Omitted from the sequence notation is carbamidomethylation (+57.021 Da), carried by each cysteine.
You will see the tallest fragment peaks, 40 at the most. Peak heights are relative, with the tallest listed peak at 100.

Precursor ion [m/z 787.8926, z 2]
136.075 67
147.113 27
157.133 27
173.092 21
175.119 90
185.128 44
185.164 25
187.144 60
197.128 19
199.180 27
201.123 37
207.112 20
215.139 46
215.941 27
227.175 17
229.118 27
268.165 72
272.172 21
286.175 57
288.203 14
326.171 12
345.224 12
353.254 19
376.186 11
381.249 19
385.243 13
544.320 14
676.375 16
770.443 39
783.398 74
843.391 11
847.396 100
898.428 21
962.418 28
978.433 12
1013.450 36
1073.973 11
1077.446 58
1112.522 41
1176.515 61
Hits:
1) IATIVDDPEM[Oxidation]EGIR (very high)
Formula: C66H111N17O25S
Error: +3.1 ppm
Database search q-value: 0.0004
Observed mass: 1573.771 Da
Order not fixed by the main ion series: I1-A2, P8-E11
Fragment assignments: {"175.119": "y1", "288.203": "y2", "345.224": "y3", "847.396": "y7", "962.418": "y8", "1077.446": "y9", "1176.515": "y10", "185.128": "b2", "286.175": "b3", "783.398": "y7-CH4SO", "898.428": "y8-CH4SO", "1013.450": "y9-CH4SO", "1112.522": "y10-CH4SO", "268.165": "b3-H2O", "381.249": "b4-H2O", "157.133": "a2", "173.092": "internal AT", "187.144": "internal TI-CO", "197.128": "internal TI-H2O", "215.139": "internal TI", "385.243": "internal ATIV"}

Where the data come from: Protein digestion was performed with trypsin. The instrument was Q Exactive.